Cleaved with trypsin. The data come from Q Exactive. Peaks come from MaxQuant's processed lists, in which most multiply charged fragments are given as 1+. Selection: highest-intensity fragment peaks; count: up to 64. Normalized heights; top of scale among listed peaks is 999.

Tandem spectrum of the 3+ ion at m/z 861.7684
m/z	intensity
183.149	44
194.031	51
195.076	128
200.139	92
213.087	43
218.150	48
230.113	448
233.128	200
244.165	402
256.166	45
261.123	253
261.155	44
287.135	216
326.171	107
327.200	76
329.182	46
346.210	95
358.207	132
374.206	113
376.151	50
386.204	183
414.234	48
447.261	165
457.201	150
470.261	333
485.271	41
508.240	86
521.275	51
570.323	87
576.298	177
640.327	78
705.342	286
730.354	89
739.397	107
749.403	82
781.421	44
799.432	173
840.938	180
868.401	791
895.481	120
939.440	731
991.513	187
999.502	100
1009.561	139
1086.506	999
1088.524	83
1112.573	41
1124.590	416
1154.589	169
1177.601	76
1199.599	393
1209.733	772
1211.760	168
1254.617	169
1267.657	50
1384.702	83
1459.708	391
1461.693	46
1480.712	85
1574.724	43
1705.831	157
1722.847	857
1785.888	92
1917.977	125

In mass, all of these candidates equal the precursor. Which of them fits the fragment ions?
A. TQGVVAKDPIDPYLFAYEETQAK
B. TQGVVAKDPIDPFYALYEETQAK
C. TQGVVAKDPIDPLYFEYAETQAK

Option A.

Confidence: 99%
What each peak is:
y2 218.150
y3 346.210
y4 447.261
y5 576.298
y6 705.342
y7 868.401
y8 939.440
y9 1086.506
y10 1199.599
y12 1459.708
y12++ 730.354
y13 1574.724
y21++ 1177.601
b2 230.113
b3 287.135
b4 386.204
b5 485.271
b8 799.432
b10 1009.561
b11 1124.590
b13 1384.702
b14++ 749.403
y2-H2O 200.139
y3-NH3 329.182
b2-NH3 213.087
b8-H2O 781.421
a4 358.207
int PY-CO 233.128
int GVV 256.166
int PY 261.123
int DPI 326.171
int GVVA 327.200
int PYL 374.206
int DPY 376.151
int VAKD 414.234
int PYLF 521.275